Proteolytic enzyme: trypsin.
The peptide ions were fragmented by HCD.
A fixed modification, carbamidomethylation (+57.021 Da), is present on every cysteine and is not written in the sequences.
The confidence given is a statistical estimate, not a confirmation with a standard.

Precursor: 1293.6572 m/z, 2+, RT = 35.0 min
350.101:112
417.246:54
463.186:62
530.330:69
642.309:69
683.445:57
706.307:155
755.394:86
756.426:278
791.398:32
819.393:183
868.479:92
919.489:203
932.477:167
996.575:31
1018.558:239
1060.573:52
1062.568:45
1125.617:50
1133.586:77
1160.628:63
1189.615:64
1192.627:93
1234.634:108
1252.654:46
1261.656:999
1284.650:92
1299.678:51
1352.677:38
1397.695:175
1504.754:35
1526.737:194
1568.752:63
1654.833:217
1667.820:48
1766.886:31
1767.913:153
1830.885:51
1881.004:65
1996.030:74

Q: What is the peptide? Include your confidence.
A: SDM[+15.9949]LKDIIKEYTDVYPEIIER
Probability correct: 99%

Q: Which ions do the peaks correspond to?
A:
  1261.656 p-CH4SO++
  756.426 y6+
  1018.558 y8+
  1654.833 y13+
  919.489 y7+
  1526.737 y12+
  819.393 b7+
  1397.695 y11+
  932.477 b8+
  706.307 b6+
  1767.913 y14+
  350.101 b3+
  1234.634 y10+
  1192.627 y19++
  1284.650 p-H2O++
  868.479 b8-CH4SO+
  755.394 b7-CH4SO+
  1133.586 y9+
  1996.030 y16+
  530.330 y4+
  642.309 b6-CH4SO+
  1881.004 y15+
  1189.615 b10+
  1568.752 b13+
  1160.628 y19-CH4SO++
  463.186 b4+
  417.246 y3+
  1060.573 b9+
  1830.885 b15+
  1125.617 b10-CH4SO+
  1667.820 b14+
  1062.568 y17++
  1352.677 b11+
  1504.754 b13-CH4SO+
  791.398 a7+
  1766.886 b15-CH4SO+
  996.575 b9-CH4SO+

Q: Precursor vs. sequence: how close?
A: The theoretical value, m/z 1293.6540, yields a relative error of +2.5 ppm.

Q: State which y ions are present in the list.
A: y3, y4, y6, y7, y8, y9, y10, y11, y12, y13, y14, y15, y16, y17 and y19.